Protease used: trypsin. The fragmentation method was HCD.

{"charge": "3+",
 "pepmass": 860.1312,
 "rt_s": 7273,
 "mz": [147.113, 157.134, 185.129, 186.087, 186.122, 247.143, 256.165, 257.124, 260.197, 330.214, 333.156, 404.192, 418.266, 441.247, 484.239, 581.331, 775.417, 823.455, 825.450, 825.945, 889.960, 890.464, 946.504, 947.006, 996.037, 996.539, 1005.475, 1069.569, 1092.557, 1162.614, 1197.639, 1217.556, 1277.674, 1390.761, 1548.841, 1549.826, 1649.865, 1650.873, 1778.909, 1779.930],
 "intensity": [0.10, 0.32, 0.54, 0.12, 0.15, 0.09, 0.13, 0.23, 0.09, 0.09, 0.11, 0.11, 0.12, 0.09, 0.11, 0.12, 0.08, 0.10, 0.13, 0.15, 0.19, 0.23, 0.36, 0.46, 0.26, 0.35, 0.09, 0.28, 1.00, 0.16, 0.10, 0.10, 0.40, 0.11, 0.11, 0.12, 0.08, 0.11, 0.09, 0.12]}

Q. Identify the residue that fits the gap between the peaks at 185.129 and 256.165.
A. The two peaks differ by 71.036; this matches alanine (A), residue mass 71.037.

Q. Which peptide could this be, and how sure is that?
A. {"LAAGQFVIETGTIGKPGDELYGTIK": "99%"}

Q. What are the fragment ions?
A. y1 at 147.11 | a2 at 157.13 | b2 at 185.13 | GQ internal at 186.09 | GK internal at 186.12 | FV internal at 247.14 | b3 at 256.17 | AGQ internal at 257.12 | y2 at 260.20 | GQF internal at 333.16 | AGQF internal at 404.19 | y4 at 418.27 | b5 at 441.25 | y5 at 581.33 | y7 at 823.46 | y16(2+) at 825.45 | y16(2+)+i at 825.95 | y17(2+) at 889.96 | y17(2+)+i at 890.46 | y18(2+) at 946.50 | y18(2+)+i at 947.01 | y19(2+) at 996.04 | y19(2+)+i at 996.54 | y20(2+) at 1069.57 | y10 at 1092.56 | y23(2+) at 1197.64 | y12 at 1277.67 | y13 at 1390.76 | y15 at 1548.84 | y16 at 1649.87 | y16+i at 1650.87 | y17 at 1778.91

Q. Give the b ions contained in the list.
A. b2, b3 and b5.

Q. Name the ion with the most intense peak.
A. The peak at m/z 1092.557 comes from y10, that is, the last 10 residues (PGDELYGTIK), charge 1+.

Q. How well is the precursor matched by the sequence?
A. +1.1 ppm, based on a calculated m/z of 860.1303.

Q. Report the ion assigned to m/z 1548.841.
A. The ion at m/z 1548.841 is y15, corresponding to the last 15 residues (GTIGKPGDELYGTIK), charge 1+.